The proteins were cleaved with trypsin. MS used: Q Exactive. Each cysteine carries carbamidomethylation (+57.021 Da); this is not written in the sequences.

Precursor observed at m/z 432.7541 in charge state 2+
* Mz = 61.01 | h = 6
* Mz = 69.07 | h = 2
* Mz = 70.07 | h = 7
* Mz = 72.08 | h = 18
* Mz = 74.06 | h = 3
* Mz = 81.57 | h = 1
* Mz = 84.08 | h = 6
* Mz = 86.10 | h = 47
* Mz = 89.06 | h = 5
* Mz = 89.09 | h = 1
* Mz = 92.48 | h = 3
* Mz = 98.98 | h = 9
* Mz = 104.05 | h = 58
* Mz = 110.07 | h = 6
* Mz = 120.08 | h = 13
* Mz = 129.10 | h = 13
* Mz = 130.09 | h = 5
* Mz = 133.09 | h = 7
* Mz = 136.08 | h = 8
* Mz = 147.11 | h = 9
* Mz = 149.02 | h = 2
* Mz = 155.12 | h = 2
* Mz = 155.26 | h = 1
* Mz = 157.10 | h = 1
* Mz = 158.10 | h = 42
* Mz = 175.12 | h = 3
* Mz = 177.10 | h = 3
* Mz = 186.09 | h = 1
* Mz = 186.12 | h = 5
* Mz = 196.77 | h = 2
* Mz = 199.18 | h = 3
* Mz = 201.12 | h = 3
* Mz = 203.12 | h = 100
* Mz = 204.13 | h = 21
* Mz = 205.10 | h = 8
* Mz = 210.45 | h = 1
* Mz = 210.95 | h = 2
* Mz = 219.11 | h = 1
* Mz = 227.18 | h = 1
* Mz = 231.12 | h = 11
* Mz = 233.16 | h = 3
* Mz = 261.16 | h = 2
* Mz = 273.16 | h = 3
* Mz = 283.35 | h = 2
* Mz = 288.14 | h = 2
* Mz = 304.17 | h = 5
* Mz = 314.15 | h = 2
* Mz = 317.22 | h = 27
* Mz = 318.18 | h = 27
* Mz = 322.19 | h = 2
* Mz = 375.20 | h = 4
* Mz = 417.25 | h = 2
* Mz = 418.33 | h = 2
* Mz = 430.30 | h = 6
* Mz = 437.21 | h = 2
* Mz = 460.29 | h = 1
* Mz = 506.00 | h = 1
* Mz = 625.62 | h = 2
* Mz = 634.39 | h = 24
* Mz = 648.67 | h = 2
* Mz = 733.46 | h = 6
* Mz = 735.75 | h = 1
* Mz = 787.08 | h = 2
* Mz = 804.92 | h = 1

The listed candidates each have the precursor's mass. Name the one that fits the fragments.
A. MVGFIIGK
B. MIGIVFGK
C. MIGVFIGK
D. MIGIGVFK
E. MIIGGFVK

A. b and y ions matched: 8 for A, 3 for B, 4 for C, 2 for D and 2 for E.

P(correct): 0.99
Fragment ions: a2 203.12, M immonium 104.05, L/I immonium 86.10, y3 317.22, internal-GFI 318.18, y6 634.39, y2 204.13, V immonium 72.08, F immonium 120.08, y1-H2O 129.10, b2 231.12, y1 147.11, internal-GF 205.10, y4 430.30, K-NH3 immonium 84.08, y7 733.46, internal-VGF 304.17, y2-H2O 186.12, y1-NH3 130.09, internal-FI-CO 233.16, internal-II-CO 199.18, internal-GF-CO 177.10, b3 288.14, internal-FI 261.16, internal-VGFI 417.25, internal-VG 157.10, internal-II 227.18